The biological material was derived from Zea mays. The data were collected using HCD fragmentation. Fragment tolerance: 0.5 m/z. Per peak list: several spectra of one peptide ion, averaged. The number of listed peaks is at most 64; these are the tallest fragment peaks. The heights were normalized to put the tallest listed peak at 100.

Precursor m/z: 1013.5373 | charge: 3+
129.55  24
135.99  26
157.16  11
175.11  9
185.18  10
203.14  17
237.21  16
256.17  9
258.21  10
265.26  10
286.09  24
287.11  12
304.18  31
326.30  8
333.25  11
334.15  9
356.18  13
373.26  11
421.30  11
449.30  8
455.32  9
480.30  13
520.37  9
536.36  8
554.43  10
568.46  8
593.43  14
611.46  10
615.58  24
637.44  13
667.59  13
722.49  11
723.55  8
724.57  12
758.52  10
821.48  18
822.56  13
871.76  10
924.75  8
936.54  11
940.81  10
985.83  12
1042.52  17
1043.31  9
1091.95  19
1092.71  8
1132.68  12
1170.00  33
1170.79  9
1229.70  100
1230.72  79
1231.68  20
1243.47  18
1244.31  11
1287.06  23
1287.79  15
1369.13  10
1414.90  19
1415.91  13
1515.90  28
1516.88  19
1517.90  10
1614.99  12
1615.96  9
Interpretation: SDTYSFGVVLLELVTGKPPVDVELFGEK
Probability correct: 0.99
Modified residues: none
Share of listed intensity explained: 63%
Bonds covered: 18 of 27
Fragment assignments: y3 333.25; y4 480.30; y5 593.43; y6 722.49; y7 821.48; y8 936.54; y10 1132.68; y11 1229.70; y11^2 615.58; y13 1414.90; y14 1515.90; y14^2 758.52; y15 1614.99; y18^2 985.83; y20^2 1091.95; y22^2 1170.00; y23^2 1243.47; y24^2 1287.06; b2 203.14; b3 304.18; y2-H2O 258.21; b2-H2O 185.18; b3-H2O 286.09; b4-H2O 449.30; b5-H2O 536.36; a2 175.11; immonium Y 135.99; y11 13C 1230.72; y13 13C 1415.91; y14 13C 1516.88; y15 13C 1615.96